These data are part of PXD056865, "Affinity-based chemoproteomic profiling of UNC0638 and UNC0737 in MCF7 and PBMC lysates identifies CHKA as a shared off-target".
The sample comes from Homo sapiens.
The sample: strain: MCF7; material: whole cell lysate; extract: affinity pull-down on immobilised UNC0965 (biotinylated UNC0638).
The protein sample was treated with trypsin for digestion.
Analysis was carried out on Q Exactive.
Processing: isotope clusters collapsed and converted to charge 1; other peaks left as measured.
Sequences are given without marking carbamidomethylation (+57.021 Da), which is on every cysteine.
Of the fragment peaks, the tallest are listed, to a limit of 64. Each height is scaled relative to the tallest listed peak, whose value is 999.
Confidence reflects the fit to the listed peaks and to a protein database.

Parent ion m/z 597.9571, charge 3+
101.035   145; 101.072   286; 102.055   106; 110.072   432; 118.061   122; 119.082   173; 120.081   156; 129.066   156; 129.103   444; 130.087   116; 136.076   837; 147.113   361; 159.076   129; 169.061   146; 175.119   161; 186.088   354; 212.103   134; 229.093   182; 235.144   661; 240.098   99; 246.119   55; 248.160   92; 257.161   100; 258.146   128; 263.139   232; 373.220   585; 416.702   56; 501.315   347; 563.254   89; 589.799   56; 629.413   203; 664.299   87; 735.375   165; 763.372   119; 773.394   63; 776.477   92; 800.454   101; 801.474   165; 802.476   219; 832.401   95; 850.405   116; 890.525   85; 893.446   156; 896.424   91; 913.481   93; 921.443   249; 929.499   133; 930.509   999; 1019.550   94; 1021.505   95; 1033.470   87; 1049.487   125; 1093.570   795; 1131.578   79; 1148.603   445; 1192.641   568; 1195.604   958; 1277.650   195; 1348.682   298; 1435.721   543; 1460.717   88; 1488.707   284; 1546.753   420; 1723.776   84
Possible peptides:
1. (+43.01)-GQQSAEEENFKKPTR 0.50
Peak labels: b1 = 101.035, imm. Q = 101.072, imm. E = 102.055, imm. F = 120.081, y1 = 175.119, b2 = 229.093, y3 = 373.220, y4 = 501.315, y5 = 629.413, y13-18^2 = 773.394, y6 = 776.477, y7 = 890.525, y8 = 1019.550, y9-17 = 1131.578, y9 = 1148.603, y10 = 1277.650, y11 = 1348.682, y12 = 1435.721, y13-17 = 1546.753